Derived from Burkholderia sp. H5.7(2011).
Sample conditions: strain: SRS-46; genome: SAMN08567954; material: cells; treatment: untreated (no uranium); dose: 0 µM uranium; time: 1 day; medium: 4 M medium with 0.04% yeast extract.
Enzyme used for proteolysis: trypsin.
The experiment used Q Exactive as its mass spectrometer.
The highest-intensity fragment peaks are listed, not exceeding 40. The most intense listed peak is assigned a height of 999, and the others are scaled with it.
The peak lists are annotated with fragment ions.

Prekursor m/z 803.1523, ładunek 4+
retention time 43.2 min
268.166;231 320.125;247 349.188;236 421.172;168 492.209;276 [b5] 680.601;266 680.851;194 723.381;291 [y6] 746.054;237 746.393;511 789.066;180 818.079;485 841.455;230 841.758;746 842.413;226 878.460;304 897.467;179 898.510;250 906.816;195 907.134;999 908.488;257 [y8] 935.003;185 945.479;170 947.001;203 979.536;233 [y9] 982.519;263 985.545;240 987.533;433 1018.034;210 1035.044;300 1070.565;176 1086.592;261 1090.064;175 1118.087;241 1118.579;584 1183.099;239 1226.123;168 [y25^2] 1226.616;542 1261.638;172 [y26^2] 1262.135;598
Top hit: ATGFDPVAAEGGSASVDKIEAAADAGKSQFVSR
Reliability: 60%
Not ruled out: other (40%)